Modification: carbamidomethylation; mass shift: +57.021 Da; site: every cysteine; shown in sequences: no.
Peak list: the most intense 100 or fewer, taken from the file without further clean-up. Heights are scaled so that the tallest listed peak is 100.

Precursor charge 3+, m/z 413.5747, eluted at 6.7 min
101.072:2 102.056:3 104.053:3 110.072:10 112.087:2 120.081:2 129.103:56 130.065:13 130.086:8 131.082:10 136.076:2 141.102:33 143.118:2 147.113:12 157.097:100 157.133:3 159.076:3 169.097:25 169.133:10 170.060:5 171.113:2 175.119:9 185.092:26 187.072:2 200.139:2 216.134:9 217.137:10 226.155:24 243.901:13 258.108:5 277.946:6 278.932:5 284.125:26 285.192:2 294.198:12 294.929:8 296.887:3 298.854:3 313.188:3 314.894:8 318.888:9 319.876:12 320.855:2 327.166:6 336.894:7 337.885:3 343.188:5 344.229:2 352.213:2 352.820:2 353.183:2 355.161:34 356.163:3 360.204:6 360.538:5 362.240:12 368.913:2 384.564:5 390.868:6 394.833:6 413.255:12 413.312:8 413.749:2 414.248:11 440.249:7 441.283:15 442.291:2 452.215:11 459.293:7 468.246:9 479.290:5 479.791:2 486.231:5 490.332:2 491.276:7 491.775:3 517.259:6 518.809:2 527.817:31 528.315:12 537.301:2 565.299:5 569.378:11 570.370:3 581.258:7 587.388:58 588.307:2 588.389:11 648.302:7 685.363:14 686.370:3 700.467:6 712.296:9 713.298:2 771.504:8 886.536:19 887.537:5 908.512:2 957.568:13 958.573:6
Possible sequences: {"SPPADAIPKSKK": 0.99}
PTMs: none; Molecular formula: C55H95N15O17; Calculated monoisotopic mass: 1237.7030 Da; Explained intensity: 56%; Bonds covered: 10 of 11; Protein match: Regulator of chromosome condensation (RCC1, P18754); Protein's organism: Homo sapiens; Observed mass: 1237.702 Da; Residues whose order the peaks leave open: S10-K11
Identified fragments:
157.097	a2
587.388	y5
129.103	y1-H2O
355.161	PADA internal
527.817	y10^2+
185.092	b2
284.125	PAD internal
886.536	y8
441.283	PKSK internal
957.568	y9
528.315	y10^2+ isotope
147.113	y1
362.240	y3
294.198	y5^2+
452.215	PPADA internal
588.389	y5 isotope
569.378	y5-H2O
468.246	PADAI internal
771.504	y7
130.086	y1-NH3
700.467	y6
958.573	y9 isotope
258.108	ADA internal
479.290	y9^2+
384.564	y11^3+
887.537	y8 isotope
565.299	PPADAI internal
356.163	PADA internal isotope
313.188	PKS internal
352.213	y10^3+
518.809	y10-H2O^2+
285.192	y5-H2O^2+
344.229	y3-H2O
479.791	y9^2+ isotope
353.183	b4
490.332	y4

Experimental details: Organism(s): Homo sapiens. Experimental condition: material: ejaculated spermatozoa. The peptides come from proteins digested with trypsin. Ion dissociation was performed by HCD.